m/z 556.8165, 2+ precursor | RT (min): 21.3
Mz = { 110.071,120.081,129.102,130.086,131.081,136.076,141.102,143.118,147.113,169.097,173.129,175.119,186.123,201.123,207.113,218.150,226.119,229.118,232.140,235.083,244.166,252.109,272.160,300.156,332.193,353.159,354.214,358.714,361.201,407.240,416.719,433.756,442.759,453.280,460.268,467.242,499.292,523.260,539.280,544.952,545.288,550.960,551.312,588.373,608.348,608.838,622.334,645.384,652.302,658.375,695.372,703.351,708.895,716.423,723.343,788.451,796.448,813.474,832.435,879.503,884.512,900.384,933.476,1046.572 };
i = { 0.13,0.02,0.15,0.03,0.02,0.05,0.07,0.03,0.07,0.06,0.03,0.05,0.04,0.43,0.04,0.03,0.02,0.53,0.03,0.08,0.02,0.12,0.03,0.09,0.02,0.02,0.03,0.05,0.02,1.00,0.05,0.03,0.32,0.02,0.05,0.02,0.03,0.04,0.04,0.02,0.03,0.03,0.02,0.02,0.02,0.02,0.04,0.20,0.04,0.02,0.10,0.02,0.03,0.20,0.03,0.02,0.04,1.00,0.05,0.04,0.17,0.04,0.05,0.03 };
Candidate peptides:
  DLAPAGKVWR | 99%
Mods: none | Intensity explained: 71% | Bonds covered: 7 of 9 | From protein: Asparagine synthetase B (Celly_2289, F0RGB8) | Location: 65-74 | Taxon: Cellulophaga lytica | Measured neutral mass: 1111.618 Da | Stretches of unproven order: D1-L2, G6-K7
Assignments:
y7^2+	407.24
y7	813.47
b2	229.12
a2	201.12
y8^2+	442.76
y6	716.42
y5	645.38
y8	884.51
b3	300.16
internal AP-CO	141.10
internal AP	169.10
y1	175.12
y3	460.27
y6^2+	358.71
internal GK	186.12
y7-NH3	796.45
a3	272.16
internal PAGK	354.21
y2	361.20
internal PAG	226.12
internal PAGKV	453.28
Probable second peptide in the scan: NHTVAVLTHSYLNAK (3+, m/z 556.64): y1 147.11, y2 218.15, b2 252.11, y3 332.19, b3 353.16, b5 523.26, b6 622.33, y6 695.37, y7 832.44, y8 933.48

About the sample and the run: Organisms in this study: Cellulophaga lytica and Pseudosulfitobacter pseudonitzschiae. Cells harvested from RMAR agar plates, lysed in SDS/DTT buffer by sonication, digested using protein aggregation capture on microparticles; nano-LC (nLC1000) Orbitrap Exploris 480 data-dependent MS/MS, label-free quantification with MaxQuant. Sample conditions: material: cells from agar colonies; medium: RMAR agar (1.2% agar). Proteins were digested with trypsin. Run on Orbitrap Exploris 480, fragmented with HCD.